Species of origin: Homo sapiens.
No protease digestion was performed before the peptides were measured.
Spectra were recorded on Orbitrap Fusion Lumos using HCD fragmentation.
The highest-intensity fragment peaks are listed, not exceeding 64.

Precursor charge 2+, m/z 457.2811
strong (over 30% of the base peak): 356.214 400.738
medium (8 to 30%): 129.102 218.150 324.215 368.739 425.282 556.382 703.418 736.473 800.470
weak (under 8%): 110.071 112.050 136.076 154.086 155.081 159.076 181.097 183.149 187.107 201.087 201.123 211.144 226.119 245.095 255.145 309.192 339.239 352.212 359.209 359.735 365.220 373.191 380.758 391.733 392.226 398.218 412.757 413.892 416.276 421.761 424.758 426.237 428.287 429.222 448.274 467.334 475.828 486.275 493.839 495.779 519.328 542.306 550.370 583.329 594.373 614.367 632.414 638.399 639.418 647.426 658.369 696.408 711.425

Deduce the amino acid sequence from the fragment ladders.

At charge 2+, a precursor m/z of 457.2811 gives a neutral mass of 912.548 Da.

y-ion ladder, read starting at the C-terminus, from H2O plus a proton (19.018):
y2 218.150: +199.132 = possibly A + K (order not shown)
y4 428.287: +210.137 = possibly L/I + P (order not shown)
y5 556.382: +128.095 = K
y6 703.418: +147.036 = M(+15.99)
y7 800.470: +97.052 = P
From the final y ion to the full peptide (MH+): 113.08 = L/I

Starting from a proton (1.007), the b series reads from the N-terminus:
b2 211.144: +210.137 = possibly L/I + P (order not shown)
b4 486.275: +275.131 = possibly F + Q, or K + M(+15.99) (order not shown)
b5 583.329: +97.054 = P
b6 696.408: +113.079 = L/I
Last b -> MH+ - H2O (whole peptide): 199.14 = possibly A + K (order not shown)

Reading, N- to C-terminus: LPM[+15.9949]KPL<199.132> (unresolved stretches are given as masses). L stands for leucine or isoleucine, which have the same mass.

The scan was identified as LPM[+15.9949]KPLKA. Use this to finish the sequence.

199.132 = KA (calculated 199.132)
Peptide mass: 912.547 Da (calculated).

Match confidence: firm, 99%
Assignments: y(7)++ (400.738), y(7)-CH4SO++ (368.739), y(7)+ (800.470), y(6)+ (703.418), parent-CH4SO++ (425.282), y(7)-CH4SO+ (736.473), y(2)+ (218.150), y(5)+ (556.382), y(4)+ (428.287), a(2)+ (183.149), b(7)++ (412.757), internal KPL (339.239), internal PM[+15.9949] (245.095), b(2)+ (211.144), y(6)-CH4SO+ (639.418), b(5)+ (583.329), internal PM[+15.9949]K (373.191), internal PM[+15.9949]KPLK (711.425), b(6)+ (696.408), b(5)-CH4SO+ (519.328), b(4)+ (486.275), y(7)-NH3++ (392.226), parent-H2O++ (448.274), y(6)++ (352.212), b(6)-CH4SO+ (632.414), internal KPLK (467.334), y(2)-NH3+ (201.123)